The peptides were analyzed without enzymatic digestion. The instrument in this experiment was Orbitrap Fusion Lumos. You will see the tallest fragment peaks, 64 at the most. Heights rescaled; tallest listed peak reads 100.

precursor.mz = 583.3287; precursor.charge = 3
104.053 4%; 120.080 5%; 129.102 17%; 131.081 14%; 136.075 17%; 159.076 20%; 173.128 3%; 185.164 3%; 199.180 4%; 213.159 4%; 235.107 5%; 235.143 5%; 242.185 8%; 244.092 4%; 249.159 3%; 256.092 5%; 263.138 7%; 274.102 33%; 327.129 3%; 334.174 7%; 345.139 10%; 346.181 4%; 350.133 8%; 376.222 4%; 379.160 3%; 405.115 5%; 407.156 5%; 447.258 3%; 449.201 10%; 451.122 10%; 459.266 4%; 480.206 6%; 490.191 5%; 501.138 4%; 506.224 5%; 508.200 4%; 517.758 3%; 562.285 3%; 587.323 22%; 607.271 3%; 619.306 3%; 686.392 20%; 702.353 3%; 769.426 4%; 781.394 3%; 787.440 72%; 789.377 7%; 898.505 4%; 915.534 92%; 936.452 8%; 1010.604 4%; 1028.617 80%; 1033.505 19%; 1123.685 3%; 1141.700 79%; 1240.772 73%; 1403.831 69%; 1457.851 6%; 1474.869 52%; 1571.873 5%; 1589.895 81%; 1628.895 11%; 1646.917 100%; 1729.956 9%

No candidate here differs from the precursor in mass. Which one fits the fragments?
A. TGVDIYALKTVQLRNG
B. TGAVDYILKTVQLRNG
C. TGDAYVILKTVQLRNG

TGDAYVILKTVQLRNG, labeled C.

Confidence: secure, 99%
Matched peaks: 131.081: a2 | 136.075: immonium Y | 159.076: b2 | 185.164: int(VI-CO) | 213.159: int(VI) | 235.107: int(AY) | 235.143: int(YV-CO) | 242.185: int(LK) | 244.092: int(GDA) | 256.092: b3-H2O | 263.138: int(YV) | 274.102: b3 | 327.129: b4-H2O | 334.174: int(AYV) | 345.139: b4 | 346.181: y3 | 350.133: int(DAY) | 376.222: int(YVI) | 407.156: int(GDAY) | 447.258: int(AYVI) | 449.201: int(DAYV) | 459.266: y4 | 480.206: a5 | 490.191: b5-H2O | 508.200: b5 | 587.323: y5 | 607.271: b6 | 686.392: y6 | 769.426: y7-H2O | 787.440: y7 | 898.505: y8-NH3 | 915.534: y8 | 1010.604: y9-H2O | 1028.617: y9 | 1123.685: y10-H2O | 1141.700: y10 | 1240.772: y11 | 1403.831: y12 | 1457.851: y13-NH3 | 1474.869: y13 | 1571.873: y14-H2O | 1589.895: y14 | 1628.895: y15-H2O | 1646.917: y15